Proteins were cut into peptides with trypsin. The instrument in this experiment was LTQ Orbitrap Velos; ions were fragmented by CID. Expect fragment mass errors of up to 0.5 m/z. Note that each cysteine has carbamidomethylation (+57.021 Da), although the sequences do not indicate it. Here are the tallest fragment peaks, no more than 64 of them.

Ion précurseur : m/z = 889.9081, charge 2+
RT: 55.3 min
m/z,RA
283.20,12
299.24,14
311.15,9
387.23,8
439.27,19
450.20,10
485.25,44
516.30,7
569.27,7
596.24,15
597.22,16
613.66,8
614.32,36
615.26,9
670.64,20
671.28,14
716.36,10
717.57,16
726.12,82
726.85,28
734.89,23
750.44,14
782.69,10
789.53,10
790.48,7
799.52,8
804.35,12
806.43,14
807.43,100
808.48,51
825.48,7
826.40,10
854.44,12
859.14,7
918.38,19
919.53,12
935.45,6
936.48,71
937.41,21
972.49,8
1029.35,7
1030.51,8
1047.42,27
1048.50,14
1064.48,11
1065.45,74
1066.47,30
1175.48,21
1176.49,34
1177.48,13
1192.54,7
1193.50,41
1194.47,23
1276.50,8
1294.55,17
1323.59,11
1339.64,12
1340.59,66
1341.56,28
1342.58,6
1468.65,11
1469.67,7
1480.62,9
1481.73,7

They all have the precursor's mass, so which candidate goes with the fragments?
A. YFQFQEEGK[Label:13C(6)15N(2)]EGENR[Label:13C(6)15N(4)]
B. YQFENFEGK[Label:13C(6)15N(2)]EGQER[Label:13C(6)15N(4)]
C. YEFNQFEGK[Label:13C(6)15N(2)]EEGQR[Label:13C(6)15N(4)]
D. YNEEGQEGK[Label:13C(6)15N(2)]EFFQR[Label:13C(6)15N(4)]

A.

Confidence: firm
Peak assignments: 283.20 (a2) | 299.24 (y2) | 311.15 (b2) | 439.27 (b3) | 485.25 (y4) | 569.27 (b4-NH3) | 596.24 (y5-H2O) | 597.22 (y5-NH3 or y10^2) | 614.32 (y5) | 615.26 (y5 iso1) | 671.28 (y11^2) | 734.89 (y12^2) | 750.44 (y6) | 799.52 (y13-H2O^2) | 807.43 (y7) | 808.48 (y7 iso1) | 825.48 (b6-H2O) | 826.40 (b6-NH3) | 918.38 (y8-H2O) | 919.53 (y8-H2O iso1) | 936.48 (y8) | 937.41 (y8 iso1) | 972.49 (b7) | 1029.35 (b8) | 1047.42 (y9-H2O) | 1065.45 (y9) | 1066.47 (y9 iso1) | 1175.48 (y10-H2O) | 1193.50 (y10) | 1194.47 (y10 iso1) | 1276.50 (b10-H2O) | 1294.55 (b10) | 1323.59 (y11-NH3 or a11) | 1340.59 (y11) | 1341.56 (y11 iso1) | 1468.65 (y12) | 1469.67 (y12 iso1) | 1480.62 (b12) | 1481.73 (b12 iso1)